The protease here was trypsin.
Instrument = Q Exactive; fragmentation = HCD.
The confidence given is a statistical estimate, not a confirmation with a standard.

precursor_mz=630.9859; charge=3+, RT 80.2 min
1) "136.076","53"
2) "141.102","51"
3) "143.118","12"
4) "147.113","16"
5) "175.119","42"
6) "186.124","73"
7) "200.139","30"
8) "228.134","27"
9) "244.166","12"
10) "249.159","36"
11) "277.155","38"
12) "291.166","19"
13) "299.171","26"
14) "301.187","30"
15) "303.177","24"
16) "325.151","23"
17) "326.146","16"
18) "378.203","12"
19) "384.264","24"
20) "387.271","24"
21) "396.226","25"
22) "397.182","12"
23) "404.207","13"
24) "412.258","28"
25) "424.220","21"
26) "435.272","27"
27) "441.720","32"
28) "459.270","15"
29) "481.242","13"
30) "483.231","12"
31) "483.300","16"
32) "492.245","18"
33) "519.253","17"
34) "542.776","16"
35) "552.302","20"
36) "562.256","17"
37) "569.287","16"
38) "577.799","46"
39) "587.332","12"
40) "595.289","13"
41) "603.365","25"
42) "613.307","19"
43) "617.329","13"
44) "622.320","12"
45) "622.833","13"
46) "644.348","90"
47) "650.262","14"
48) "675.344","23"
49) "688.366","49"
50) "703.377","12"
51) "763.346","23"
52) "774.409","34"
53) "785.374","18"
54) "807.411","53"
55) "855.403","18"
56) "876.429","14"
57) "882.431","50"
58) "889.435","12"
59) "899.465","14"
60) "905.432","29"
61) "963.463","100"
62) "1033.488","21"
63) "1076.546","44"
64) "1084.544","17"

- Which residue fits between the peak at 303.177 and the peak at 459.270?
  Difference 156.093, in line with lysine (K) with formylation (residue mass 156.090).

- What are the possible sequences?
  KPEYVAPGGNAYGQK[Formyl]QR
Assignment confidence: very likely

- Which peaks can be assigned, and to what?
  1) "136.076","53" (immonium Y)
2) "141.102","51" (unassigned)
3) "143.118","12" (unassigned)
4) "147.113","16" (unassigned)
5) "175.119","42" (y1)
6) "186.124","73" (unassigned)
7) "200.139","30" (unassigned)
8) "228.134","27" (unassigned)
9) "244.166","12" (unassigned)
10) "249.159","36" (unassigned)
11) "277.155","38" (unassigned)
12) "291.166","19" (unassigned)
13) "299.171","26" (unassigned)
14) "301.187","30" (unassigned)
15) "303.177","24" (y2)
16) "325.151","23" (unassigned)
17) "326.146","16" (internal-PGGN)
18) "378.203","12" (unassigned)
19) "384.264","24" (unassigned)
20) "387.271","24" (unassigned)
21) "396.226","25" (unassigned)
22) "397.182","12" (internal-PGGNA)
23) "404.207","13" (y6²⁺)
24) "412.258","28" (unassigned)
25) "424.220","21" (unassigned)
26) "435.272","27" (unassigned)
27) "441.720","32" (b9-NH3²⁺)
28) "459.270","15" (y3)
29) "481.242","13" (unassigned)
30) "483.231","12" (unassigned)
31) "483.300","16" (unassigned)
32) "492.245","18" (unassigned)
33) "519.253","17" (unassigned)
34) "542.776","16" (b11²⁺)
35) "552.302","20" (unassigned)
36) "562.256","17" (unassigned)
37) "569.287","16" (unassigned)
38) "577.799","46" (unassigned)
39) "587.332","12" (y4)
40) "595.289","13" (unassigned)
41) "603.365","25" (unassigned)
42) "613.307","19" (unassigned)
43) "617.329","13" (b5)
44) "622.320","12" (unassigned)
45) "622.833","13" (unassigned)
46) "644.348","90" (y5)
47) "650.262","14" (unassigned)
48) "675.344","23" (unassigned)
49) "688.366","49" (b6)
50) "703.377","12" (unassigned)
51) "763.346","23" (unassigned)
52) "774.409","34" (unassigned)
53) "785.374","18" (unassigned)
54) "807.411","53" (y6)
55) "855.403","18" (unassigned)
56) "876.429","14" (unassigned)
57) "882.431","50" (b9-NH3)
58) "889.435","12" (unassigned)
59) "899.465","14" (b9)
60) "905.432","29" (unassigned)
61) "963.463","100" (unassigned)
62) "1033.488","21" (unassigned)
63) "1076.546","44" (unassigned)
64) "1084.544","17" (b11)

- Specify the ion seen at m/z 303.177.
  The m/z 303.177 peak is y2, meaning the last 2 residues (QR), charge 1+.